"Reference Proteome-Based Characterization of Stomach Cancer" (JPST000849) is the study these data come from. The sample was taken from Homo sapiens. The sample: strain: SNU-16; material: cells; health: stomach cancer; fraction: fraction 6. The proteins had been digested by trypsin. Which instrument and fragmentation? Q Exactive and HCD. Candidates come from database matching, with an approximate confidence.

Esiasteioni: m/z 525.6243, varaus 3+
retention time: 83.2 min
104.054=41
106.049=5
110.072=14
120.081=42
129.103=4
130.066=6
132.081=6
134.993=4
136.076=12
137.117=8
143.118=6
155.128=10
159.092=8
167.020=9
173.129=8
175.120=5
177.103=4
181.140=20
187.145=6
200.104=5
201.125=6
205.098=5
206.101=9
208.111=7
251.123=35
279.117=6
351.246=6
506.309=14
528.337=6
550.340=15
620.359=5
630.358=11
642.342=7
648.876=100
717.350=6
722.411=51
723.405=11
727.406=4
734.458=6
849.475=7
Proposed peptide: MFGIDR[+6.0201]DAIAQAVR[+6.0201], probability 99%
Formula: C55[13C]12H111N21O20S | Calculated monoisotopic mass: 1573.8438 Da | Error: +4.6 ppm | Cleavages seen: 8 of 13 | Protein match: Transketolase (TKT, P29401) | Taxon: Homo sapiens | Observed mass: 1573.851 Da | Stretches of unproven order: I4-D5, R6-D7, A8-I9, A10-Q11, A12-V13
Fragment assignments: imm(M) 104.054; imm(F) 120.081; internal-FG-CO 177.103; y1 181.140; internal-AQ 200.104; internal-FG 205.098; a2 251.123; b2 279.117; y3 351.246; y9++ 506.309; y5 550.340; y11++ 620.359; y12++ 648.876; y13++ 722.411; y7 734.458